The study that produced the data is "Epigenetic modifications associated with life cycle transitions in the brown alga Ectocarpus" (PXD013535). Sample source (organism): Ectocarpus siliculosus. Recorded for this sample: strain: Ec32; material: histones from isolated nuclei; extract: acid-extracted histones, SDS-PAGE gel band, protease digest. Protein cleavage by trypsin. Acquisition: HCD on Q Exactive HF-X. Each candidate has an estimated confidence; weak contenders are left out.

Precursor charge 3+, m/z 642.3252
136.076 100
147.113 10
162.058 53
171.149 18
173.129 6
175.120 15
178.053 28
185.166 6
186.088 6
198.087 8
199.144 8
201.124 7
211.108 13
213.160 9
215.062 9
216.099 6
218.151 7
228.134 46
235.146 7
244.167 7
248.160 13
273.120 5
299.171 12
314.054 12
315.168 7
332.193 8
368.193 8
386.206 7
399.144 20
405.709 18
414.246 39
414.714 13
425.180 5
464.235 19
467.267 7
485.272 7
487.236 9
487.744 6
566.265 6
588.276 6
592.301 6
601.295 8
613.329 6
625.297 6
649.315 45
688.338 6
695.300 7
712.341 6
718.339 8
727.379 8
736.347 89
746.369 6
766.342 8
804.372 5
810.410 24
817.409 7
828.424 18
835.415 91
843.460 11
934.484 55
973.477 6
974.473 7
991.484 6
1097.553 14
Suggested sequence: VQASVGANTYVVSGQSETK (prob. 99%)
Modified residues: none; Calculated monoisotopic mass: 1923.9538 Da; Cleavages seen: 14 of 18; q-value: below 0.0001; Source protein: Nascent polypeptide-associated complex subunit beta (Esi_0063_0123, D7G5C4); Position in protein: 76-94; Taxon: Ectocarpus siliculosus
Assigned peaks: 136.08 [Imm-Y] | 835.42 [y8+] | 736.35 [y7+] | 934.48 [y9+] | 228.13 [b2+] | 649.32 [y6+] | 810.41 [b9-H2O+] | 464.24 [y4+] | 828.42 [b9+] | 171.15 [internal VV-CO] | 1097.55 [y10+] | 211.11 [b2-NH3+] | 248.16 [y2+] | 299.17 [b3+] | 147.11 [y1+] | 727.38 [b8+] | 368.19 [b4-H2O+] | 718.34 [y7-H2O+] | 199.14 [internal VV] | 198.09 [internal NT-H2O] | 485.27 [b5+] | 315.17 [internal ASVG] | 974.47 [b10-H2O+ iso1] | 817.41 [y8-H2O+] | 386.21 [b4+] | 973.48 [b10-H2O+] | 991.48 [b10+] | 613.33 [b7+] | 216.10 [internal NT] | 712.34 [y14-NH3++] | 186.09 [internal AN] | 273.12 [internal SGQ]